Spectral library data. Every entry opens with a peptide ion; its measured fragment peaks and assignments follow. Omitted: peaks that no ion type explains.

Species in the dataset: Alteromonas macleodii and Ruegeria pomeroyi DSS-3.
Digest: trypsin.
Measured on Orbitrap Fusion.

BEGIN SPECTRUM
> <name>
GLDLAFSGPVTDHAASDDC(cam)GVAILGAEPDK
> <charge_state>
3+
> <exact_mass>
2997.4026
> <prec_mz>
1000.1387
169.133|6 int. PV-CO
171.113|32 b2
185.128|6 int. LA
197.128|15 int. PV
199.181|8 int. IL-CO
201.123|21 int. VT
213.086|7 int. PD
227.101|6 int. EP
227.175|16 int. IL
229.118|19 int. LD
286.139|100 b3
298.139|9 int. AEP
300.154|19 int. DLA
341.181|6 y3-H2O
359.193|84 y3
371.229|23 a4
399.224|9 b4
488.235|8 y4
559.269|7 y5
616.292|44 y6
729.374|39 y7
842.450|7 y8
1069.586|7 y11
1119.510|8 y22^2+
1148.023|9 y23^2+
1148.529|22 y23^2+ M+1
1191.540|34 y24^2+
1211.548|7 b25-H2O^2+
1265.080|19 y25^2+
1265.573|34 y25^2+ M+1
1300.599|20 y26^2+
1348.619|16 y27-NH3^2+
1546.697|9 y15
1617.723|20 y16
1688.766|16 y17
END SPECTRUM
Estimated probability: 99%